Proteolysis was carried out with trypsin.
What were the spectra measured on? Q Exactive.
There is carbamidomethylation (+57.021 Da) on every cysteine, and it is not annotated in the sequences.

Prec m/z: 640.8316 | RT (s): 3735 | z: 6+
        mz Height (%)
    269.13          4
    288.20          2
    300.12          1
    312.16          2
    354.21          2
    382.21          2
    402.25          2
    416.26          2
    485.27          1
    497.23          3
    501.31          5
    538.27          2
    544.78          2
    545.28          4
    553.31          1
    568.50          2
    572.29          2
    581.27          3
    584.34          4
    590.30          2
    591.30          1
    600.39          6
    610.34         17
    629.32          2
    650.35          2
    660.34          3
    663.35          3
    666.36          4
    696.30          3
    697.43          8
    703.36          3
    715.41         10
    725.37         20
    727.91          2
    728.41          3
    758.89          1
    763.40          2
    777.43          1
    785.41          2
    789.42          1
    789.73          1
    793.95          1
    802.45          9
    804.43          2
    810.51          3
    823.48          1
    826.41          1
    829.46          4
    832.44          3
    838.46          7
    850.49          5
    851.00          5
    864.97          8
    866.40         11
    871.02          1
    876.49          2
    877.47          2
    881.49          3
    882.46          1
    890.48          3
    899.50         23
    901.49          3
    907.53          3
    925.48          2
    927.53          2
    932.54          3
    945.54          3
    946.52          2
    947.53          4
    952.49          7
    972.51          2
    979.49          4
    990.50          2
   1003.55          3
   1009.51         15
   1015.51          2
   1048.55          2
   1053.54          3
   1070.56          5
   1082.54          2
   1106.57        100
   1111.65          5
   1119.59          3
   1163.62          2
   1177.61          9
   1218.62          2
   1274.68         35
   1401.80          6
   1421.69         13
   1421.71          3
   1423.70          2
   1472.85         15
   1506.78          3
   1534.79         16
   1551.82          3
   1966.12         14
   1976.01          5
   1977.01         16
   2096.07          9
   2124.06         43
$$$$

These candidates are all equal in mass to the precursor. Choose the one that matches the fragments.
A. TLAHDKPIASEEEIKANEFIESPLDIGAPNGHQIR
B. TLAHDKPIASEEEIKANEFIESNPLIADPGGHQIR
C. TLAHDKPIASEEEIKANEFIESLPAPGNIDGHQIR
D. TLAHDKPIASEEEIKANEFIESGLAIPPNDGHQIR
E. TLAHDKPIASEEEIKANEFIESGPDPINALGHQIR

Answer: C
Matched b and y ion counts: 17 for A, 16 for B, 22 for C, 17 for D and 16 for E.

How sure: 99%
Explained peaks: y2 288.20 | y3 416.26 | y4 553.31 | y5 610.34 | y6 725.37 | y7 838.46 | y8 952.49 | y9 1009.51 | y10 1106.57 | y11 1177.61 | y12 1274.68 | b5 538.27 | b6 666.36 | b7 763.40 | b7^2+ 382.21 | b8 876.49 | b9 947.53 | b11 1163.62 | b13 1421.69 | b14 1534.79 | b18 1977.01 | b19 2124.06 | y10-H2O^2+ 544.78 | y10-NH3^2+ 545.28 | y12-NH3^2+ 629.32 | y18-NH3 1976.01 | b14-H2O^2+ 758.89 | b19-H2O^2+ 1053.54 | b22-NH3^2+ 1218.62 | a14 1506.78 | a19 2096.07 | internal-PGN 269.13